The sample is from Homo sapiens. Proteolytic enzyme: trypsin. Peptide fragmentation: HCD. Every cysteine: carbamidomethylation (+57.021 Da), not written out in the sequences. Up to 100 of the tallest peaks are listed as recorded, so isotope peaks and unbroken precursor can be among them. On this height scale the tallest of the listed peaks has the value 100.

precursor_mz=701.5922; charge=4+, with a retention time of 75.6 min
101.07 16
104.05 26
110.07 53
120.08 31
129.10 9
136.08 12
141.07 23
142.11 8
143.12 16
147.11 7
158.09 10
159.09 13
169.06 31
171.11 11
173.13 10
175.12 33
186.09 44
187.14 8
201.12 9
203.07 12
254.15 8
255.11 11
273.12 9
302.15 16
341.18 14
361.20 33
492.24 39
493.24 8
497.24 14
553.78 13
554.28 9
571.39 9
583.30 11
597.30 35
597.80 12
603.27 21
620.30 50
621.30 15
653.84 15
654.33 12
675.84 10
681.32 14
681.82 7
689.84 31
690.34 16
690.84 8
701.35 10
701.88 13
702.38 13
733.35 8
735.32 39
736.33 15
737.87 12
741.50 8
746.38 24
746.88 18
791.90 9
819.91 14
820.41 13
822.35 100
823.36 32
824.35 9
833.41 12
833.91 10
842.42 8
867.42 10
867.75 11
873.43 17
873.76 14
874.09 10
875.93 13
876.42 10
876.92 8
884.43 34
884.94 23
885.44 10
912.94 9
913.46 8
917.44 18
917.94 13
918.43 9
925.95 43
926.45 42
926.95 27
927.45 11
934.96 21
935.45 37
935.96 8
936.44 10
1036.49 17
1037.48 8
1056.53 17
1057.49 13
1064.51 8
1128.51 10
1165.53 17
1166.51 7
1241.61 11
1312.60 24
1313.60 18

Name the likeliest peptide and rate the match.
* ANSIQLREEAEHLFETLSDQMWR (confidence 99%)

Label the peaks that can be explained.
822.35 (y6), 110.07 (imm(H)), 620.30 (y4), 186.09 (b2), 925.95 (b16-H2O 2+), 926.45 (b16-H2O 2+ iso1), 735.32 (y5), 492.24 (y3), 884.43 (b15 2+), 361.20 (y2), 175.12 (y1), 823.36 (y6 iso1), 689.84 (b12 2+), 120.08 (imm(F)), 169.06 (b2-NH3), 926.95 (b16-H2O 2+ iso2), 104.05 (imm(M)), 746.38 (b13 2+), 1312.60 (y10), 884.94 (b15 2+ iso1), 934.96 (b16 2+), 603.27 (y4-NH3), 1313.60 (y10 iso1), 746.88 (b13 2+ iso1), 873.43 (y21 3+), 1165.53 (y9), 1036.49 (y8), 690.34 (b12 2+ iso1), 101.07 (imm(Q)), 621.30 (y4 iso1), 736.33 (y5 iso1), 873.76 (y21 3+ iso1), 681.32 (b12-NH3 2+), 819.91 (b14 2+), 159.09 (imm(W)), 875.93 (b15-NH3 2+), 820.41 (b14 2+ iso1), 203.07 (internal-SD), 737.87 (b13-NH3 2+), 1241.61 (b11), 255.11 (b3-H2O), 927.45 (b16-H2O 2+ iso3), 874.09 (y21 3+ iso2), 173.13 (internal-SI-CO), 158.09 (a2), 885.44 (b15 2+ iso2), 876.42 (b15-NH3 2+ iso1), 273.12 (b3), 824.35 (y6 iso2), 201.12 (internal-SI), 493.24 (y3 iso1), 876.92 (b15-NH3 2+ iso2), 1037.48 (y8 iso1), 690.84 (b12 2+ iso2), 681.82 (b12-NH3 2+ iso1)

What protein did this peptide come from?
Tektin-5 (TEKT5, Q96M29), residues 311 to 333.

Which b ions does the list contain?
b2, b3, b11, b12, b13, b14, b15 and b16.